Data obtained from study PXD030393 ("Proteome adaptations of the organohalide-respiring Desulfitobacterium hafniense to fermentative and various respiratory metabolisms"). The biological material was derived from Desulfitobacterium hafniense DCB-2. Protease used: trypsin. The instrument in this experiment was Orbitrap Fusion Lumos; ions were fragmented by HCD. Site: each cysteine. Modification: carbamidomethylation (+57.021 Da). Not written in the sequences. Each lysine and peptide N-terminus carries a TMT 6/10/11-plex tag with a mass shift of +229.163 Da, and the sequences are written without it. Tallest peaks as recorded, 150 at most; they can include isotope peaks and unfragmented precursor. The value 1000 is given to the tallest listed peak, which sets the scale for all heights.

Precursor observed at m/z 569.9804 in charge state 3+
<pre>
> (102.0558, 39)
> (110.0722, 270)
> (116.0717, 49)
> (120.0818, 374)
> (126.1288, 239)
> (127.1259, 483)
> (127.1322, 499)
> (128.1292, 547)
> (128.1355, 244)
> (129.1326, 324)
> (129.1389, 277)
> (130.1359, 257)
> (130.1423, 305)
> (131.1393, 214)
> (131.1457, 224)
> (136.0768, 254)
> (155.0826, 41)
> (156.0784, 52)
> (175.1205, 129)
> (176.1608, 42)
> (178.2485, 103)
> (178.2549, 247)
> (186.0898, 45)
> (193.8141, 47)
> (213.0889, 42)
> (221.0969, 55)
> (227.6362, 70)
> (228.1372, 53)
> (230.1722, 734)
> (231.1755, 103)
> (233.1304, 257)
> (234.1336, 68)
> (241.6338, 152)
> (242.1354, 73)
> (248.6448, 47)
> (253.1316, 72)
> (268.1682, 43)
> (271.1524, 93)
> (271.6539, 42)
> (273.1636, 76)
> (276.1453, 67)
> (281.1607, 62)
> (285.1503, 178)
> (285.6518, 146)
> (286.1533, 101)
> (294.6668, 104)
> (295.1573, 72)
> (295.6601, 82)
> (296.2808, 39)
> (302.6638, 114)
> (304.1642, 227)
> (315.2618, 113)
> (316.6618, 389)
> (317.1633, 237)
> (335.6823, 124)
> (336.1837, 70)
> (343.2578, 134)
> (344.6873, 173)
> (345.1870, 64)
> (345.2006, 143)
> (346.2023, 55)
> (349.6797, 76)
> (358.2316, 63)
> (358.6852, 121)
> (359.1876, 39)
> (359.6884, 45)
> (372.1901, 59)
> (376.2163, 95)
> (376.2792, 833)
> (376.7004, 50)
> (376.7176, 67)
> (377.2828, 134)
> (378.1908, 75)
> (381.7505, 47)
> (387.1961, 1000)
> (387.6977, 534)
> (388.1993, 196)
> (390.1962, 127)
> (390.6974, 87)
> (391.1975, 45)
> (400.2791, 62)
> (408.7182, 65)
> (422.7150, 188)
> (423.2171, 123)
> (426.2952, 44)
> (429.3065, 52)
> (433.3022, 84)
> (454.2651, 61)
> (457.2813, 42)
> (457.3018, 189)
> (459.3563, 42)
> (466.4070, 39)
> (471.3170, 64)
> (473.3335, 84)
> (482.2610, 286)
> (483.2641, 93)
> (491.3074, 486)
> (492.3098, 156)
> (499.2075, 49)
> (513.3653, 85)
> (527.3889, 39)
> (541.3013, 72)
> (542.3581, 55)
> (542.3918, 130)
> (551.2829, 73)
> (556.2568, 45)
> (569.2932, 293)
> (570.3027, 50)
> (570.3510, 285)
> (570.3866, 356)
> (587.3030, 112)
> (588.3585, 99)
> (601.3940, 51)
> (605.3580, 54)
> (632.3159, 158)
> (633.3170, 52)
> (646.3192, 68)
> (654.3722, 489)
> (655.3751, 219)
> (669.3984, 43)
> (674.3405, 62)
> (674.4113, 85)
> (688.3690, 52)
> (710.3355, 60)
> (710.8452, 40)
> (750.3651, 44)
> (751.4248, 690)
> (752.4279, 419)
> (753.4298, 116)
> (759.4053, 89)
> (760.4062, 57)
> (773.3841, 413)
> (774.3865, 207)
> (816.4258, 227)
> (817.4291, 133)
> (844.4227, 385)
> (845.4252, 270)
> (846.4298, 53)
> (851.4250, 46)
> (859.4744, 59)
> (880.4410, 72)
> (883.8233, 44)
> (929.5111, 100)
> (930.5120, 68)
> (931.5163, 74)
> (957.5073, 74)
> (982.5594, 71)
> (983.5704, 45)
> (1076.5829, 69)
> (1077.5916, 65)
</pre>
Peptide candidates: {"DHSFGALPYDK": 0.99}
Molecular formula: C73[13C]8H120N16[15N]2O22 | Calculated mass: 1706.9034 Da | Error: +9.4 ppm | Bonds covered: 10 of 10 | Source protein: Cytochrome C family protein (Dhaf_3639, B8FQW9) | Location: 312-322 | Measured neutral mass: 1706.919 Da | Residues whose order the peaks leave open: none
Assignments:
387.1961: b5^2
376.2792: y1
230.1722: whole tag
751.4248: y4
128.1292: reporter ion
387.6977: b5^2 isotope
127.1322: reporter ion
654.3722: y3
491.3074: y2
127.1259: reporter ion
752.4279: y4 isotope
773.3841: b5
844.4227: b6
120.0818: immonium F
129.1326: reporter ion
130.1423: reporter ion
482.2610: b2
129.1389: reporter ion
110.0722: immonium H
845.4252: b6 isotope
130.1359: reporter ion
136.0768: immonium Y
128.1355: reporter ion
126.1288: reporter ion
816.4258: a6
131.1457: reporter ion
655.3751: y3 isotope
131.1393: reporter ion
774.3865: b5 isotope
388.1993: b5^2 2nd isotope
422.7150: b6^2
285.1503: b3^2
492.3098: y2 isotope
241.6338: b2^2
345.2006: b1
377.2828: y1 isotope
817.4291: a6 isotope
423.2171: b6^2 isotope
358.6852: b4^2
753.4298: y4 2nd isotope
231.1755: whole tag isotope
929.5111: a7
376.2163: y4^2
483.2641: b2 isotope
349.6797: b4-18^2
378.1908: b5-18^2
957.5073: b7
931.5163: a7 2nd isotope
551.2829: b3-18
242.1354: b2^2 isotope
541.3013: a3
930.5120: a7 isotope
276.1453: b3-18^2
376.7176: y4^2 isotope
454.2651: a2
346.2023: b1 isotope
846.4298: b6 2nd isotope
359.1876: b4^2 isotope